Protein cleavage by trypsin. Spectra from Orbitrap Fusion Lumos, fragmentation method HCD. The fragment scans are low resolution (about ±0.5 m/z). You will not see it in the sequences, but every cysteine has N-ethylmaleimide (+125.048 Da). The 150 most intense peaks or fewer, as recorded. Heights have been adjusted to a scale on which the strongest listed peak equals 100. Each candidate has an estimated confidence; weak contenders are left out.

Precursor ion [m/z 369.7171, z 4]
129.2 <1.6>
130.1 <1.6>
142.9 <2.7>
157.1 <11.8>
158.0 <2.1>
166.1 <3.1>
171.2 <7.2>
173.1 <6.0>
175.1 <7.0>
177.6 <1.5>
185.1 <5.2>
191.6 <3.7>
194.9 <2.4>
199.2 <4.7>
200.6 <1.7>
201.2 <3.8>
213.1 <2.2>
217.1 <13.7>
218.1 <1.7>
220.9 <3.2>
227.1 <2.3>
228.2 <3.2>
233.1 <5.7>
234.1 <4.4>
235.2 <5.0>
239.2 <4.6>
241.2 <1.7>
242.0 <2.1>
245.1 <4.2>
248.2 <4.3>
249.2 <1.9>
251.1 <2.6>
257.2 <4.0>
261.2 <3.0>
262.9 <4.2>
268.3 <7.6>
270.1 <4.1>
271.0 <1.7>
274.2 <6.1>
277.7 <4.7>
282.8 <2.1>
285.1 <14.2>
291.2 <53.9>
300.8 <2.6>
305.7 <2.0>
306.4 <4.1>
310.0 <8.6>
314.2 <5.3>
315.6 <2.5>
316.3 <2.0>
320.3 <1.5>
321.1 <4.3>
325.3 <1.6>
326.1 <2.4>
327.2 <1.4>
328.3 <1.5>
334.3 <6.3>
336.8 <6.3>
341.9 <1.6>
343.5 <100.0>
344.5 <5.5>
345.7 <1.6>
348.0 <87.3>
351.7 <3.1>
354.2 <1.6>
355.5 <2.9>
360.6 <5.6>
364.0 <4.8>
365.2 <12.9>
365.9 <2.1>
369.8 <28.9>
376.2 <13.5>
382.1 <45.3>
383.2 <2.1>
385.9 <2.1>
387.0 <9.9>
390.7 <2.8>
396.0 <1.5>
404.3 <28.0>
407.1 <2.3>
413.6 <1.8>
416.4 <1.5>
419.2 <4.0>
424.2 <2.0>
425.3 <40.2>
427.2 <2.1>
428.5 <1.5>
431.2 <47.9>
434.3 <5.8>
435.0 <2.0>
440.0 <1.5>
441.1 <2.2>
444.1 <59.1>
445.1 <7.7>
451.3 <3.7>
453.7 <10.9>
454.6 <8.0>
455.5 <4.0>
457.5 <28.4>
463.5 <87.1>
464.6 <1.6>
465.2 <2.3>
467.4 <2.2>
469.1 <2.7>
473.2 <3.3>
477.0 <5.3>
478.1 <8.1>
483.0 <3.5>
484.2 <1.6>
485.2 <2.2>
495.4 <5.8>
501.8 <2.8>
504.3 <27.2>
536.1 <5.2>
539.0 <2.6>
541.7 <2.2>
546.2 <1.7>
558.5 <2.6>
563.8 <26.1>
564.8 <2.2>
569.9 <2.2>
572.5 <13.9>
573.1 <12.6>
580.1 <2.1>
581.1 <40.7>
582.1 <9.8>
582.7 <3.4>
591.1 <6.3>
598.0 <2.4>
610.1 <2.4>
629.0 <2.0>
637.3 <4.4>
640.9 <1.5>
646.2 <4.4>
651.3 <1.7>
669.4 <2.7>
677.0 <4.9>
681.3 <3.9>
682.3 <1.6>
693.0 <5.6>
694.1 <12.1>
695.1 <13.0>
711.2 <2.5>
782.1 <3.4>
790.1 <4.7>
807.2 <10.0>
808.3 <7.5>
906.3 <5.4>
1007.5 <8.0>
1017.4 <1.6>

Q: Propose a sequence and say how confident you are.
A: SPFHTVLIHGLVR, probability 99%

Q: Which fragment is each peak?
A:
mz,ion
348.0,y6++
463.5,y12+++
444.1,y4
291.2,y5++
431.2,y11+++
382.1,y10+++
581.1,y5
404.3,y7++
504.3,y9++
563.8,y10-H2O++
572.5,y10++
695.1,y12++
365.2,precursor-H2O++++
694.1,y6
453.7,y8++
807.2,y7
387.0,y3
582.1,y5 13C
1007.5,y9
445.1,y4 13C
906.3,y8
469.1,b4

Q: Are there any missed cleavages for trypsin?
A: None.

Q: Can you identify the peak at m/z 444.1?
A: The annotation at m/z 444.1 is y4, which stands for the last 4 residues (GLVR), charge 1+.